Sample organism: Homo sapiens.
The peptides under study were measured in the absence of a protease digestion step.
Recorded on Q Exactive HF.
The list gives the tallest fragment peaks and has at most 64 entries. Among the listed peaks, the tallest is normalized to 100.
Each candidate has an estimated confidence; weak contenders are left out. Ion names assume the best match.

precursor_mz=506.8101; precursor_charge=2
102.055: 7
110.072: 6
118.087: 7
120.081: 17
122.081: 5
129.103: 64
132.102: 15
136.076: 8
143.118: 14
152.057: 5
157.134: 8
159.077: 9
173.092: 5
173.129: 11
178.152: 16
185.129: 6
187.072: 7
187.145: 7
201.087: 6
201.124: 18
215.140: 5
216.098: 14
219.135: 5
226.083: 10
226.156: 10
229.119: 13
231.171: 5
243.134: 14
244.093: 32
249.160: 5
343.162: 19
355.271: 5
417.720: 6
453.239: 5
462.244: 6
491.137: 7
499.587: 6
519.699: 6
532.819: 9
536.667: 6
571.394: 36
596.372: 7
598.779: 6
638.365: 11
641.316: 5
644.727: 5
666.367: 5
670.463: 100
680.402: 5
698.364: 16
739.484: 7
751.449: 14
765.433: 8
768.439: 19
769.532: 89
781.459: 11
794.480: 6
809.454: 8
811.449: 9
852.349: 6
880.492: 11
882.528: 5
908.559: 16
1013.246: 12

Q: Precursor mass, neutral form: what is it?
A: First m/z − 1.00728, then × 2: 1011.606 Da.

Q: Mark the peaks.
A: y1 +L (132.102) | y5 (571.394) | y6 +V (670.463) | y7 +V (769.532) | b2 +NE (244.093) | b3 +V (343.162) | b7 (768.439) | b2-18 (226.083) | a2 (216.098) | imm E (102.055)

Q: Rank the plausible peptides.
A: NEVVGRLIL
Confidence in the match: confident, 99%

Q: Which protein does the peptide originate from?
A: Synaptotagmin-11 (SYT11, Q9BT88), residues 390 to 398.

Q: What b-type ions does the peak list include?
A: b2, b3 and b7.

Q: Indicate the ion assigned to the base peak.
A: m/z 670.463 is y6: the last 6 residues (VGRLIL), charge 1+.

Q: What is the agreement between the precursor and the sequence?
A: theoretical_mz=506.8111; error=-2.0 ppm.